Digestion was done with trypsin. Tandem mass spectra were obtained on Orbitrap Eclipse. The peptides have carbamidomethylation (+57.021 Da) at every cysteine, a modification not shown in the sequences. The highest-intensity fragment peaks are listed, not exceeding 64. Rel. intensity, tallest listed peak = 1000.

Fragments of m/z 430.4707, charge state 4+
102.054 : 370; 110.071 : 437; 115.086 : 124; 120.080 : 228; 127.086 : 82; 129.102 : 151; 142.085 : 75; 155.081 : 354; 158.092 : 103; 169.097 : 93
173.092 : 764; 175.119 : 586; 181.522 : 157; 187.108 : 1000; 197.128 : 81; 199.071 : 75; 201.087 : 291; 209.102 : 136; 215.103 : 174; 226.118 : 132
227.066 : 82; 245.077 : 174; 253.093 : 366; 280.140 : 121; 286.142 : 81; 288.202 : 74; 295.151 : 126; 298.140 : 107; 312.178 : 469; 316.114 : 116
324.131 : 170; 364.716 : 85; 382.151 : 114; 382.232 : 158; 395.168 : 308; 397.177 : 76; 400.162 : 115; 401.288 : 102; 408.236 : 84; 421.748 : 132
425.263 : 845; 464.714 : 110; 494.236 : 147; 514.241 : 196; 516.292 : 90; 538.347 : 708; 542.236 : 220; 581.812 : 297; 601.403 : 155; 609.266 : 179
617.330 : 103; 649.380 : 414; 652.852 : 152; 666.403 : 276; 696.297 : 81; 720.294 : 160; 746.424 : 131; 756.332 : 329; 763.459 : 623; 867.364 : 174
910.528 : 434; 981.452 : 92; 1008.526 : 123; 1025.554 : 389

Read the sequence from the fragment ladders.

From precursor m/z 430.4707 and charge 4+, the neutral mass comes to 1717.854 Da.

y ions read from the C-terminal end; the starting point is water plus a proton (19.018):
y1 175.119: +156.101 = R
y2 312.178: +137.059 = H
y3 425.263: +113.085 = L/I
y4 538.347: +113.084 = L/I
y5 666.403: +128.056 = Q
y6 763.459: +97.056 = P
y7 910.528: +147.069 = F
y8 1025.554: +115.026 = D
Whole peptide (MH+) minus the last y ion: 693.31 = a gap (residues unknown)

b series, reading in from the N-terminus, initial value a proton (1.007):
b2 201.087: +200.080 = a gap consistent with A + E
b3 316.114: +115.027 = D

Across the two ladders, b 316.114 to the complement of y 1025.554: 378.20 = a gap (residues unknown)

So far the sequence reads [gap 200.080]D[gap 378.20]DFPQLLHR, with masses in place of the unread parts. L = Leu or Ile.

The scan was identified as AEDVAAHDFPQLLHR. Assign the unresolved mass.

200.080: AE, 200.080 by calculation
378.20: VAAH, 378.202 by calculation
Peptide mass: 1717.854 Da (calculated).

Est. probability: 0.99
What each peak is: E immonium (102.054), H immonium (110.071), F immonium (120.080), y1-NH3 (158.092), a2 (173.092), y1 (175.119), int(DV-CO) (187.108), b2 (201.087), int(AH) (209.102), int(DV) (215.103), int(PQ) (226.118), int(ED-H2O) (227.066), int(ED) (245.077), int(HD) (253.093), int(AAH) (280.140), int(DVA) (286.142), y2-NH3 (295.151), y2 (312.178), b3 (316.114), int(AHD) (324.131), y6^2 (382.232), int(AAHD) (395.168), b4-H2O (397.177), int(HDF) (400.162), y3-NH3 (408.236), y3 (425.263), y4 (538.347), y9^2 (581.812), y10^2 (617.330), y5-NH3 (649.380), y11^2 (652.852), y5 (666.403), y6-NH3 (746.424), y6 (763.459), y7 (910.528), y8-NH3 (1008.526), y8 (1025.554)